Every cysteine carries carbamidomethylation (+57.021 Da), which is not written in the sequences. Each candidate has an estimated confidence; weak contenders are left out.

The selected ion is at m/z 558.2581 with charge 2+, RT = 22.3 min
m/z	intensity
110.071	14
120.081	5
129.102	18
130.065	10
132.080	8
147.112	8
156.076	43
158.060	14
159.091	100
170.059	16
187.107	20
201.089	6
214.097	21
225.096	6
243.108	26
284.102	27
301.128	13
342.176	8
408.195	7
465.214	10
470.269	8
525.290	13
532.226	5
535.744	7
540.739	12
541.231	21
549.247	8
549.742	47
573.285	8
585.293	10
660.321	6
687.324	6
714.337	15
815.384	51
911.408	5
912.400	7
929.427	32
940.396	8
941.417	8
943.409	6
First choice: WNTEDKVSH 0.99
Modifications: none
Elemental formula: C48H70N14O17
Theoretical neutral mass: 1114.5043 Da
Error: -2.4 ppm
Explained intensity: 70%
Precursor neutral mass: 1114.502 Da
Order not fixed by the main ion series: none
Interpreted peaks:
110.071	14	imm(H)
120.081	5	unknown
129.102	18	unknown
130.065	10	unknown
132.080	8	unknown
147.112	8	unknown
156.076	43	y1
158.060	14	unknown
159.091	100	imm(W)
170.059	16	unknown
187.107	20	internal-VS
201.089	6	unknown
214.097	21	unknown
225.096	6	y2-H2O
243.108	26	y2
284.102	27	b2-NH3
301.128	13	b2
342.176	8	y3
408.195	7	y7(2+)
465.214	10	y8(2+)
470.269	8	y4
525.290	13	unknown
532.226	5	unknown
535.744	7	unknown
540.739	12	unknown
541.231	21	unknown
549.247	8	precursor-H2O(2+)
549.742	47	precursor-NH3(2+)
573.285	8	unknown
585.293	10	y5
660.321	6	unknown
687.324	6	unknown
714.337	15	y6
815.384	51	y7
911.408	5	y8-H2O
912.400	7	y8-NH3
929.427	32	y8
940.396	8	unknown
941.417	8	unknown
943.409	6	b8-NH3

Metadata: The analysed material came from Homo sapiens. The experiment used HCD for fragmentation.